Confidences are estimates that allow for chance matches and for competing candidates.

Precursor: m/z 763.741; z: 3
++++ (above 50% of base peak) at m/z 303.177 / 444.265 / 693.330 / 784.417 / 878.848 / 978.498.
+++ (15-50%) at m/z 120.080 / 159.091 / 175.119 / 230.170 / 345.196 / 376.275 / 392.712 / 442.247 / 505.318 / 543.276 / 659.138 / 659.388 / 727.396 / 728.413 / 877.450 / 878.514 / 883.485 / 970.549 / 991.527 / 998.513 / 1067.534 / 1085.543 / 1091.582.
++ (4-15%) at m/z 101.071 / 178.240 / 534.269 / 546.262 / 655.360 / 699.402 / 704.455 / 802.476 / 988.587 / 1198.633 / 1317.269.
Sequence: (tmt)-DVPWGVDSLITLAFQDQR [0.99]
Modified residues: a TMT 6/10/11-plex tag on the N-terminus | Formula: C101[13C]4H162N25[15N]O31 | Bonds covered: 14 of 17 | Protein match: Fascin (FSCN1, A0ABI7WIB7) | Taxon: Felis catus | Neutral mass: 2288.201 Da | Residues the ladder does not order: P3-W4, L12-A13, Q15-D16
Ion assignments:
mz,ion
175.119,y1
303.177,y2
546.262,y4
693.330,y5
877.450,y7
978.498,y8
1091.582,y9
345.196,b1
444.265,b2
727.396,b4
784.417,b5
883.485,b6
998.513,b7
1085.543,b8
1198.633,b9
1067.534,b8-H2O
699.402,a4
101.071,imm(Q)
120.080,imm(F)
159.091,imm(W)
230.170,tag ion

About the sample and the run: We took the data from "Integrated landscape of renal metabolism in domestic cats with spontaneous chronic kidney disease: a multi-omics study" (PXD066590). Sampled organism(s): Felis catus. Experimental condition: material: kidney cortex. Protein digestion was performed with trypsin. For these measurements the instrument was Orbitrap Fusion Lumos.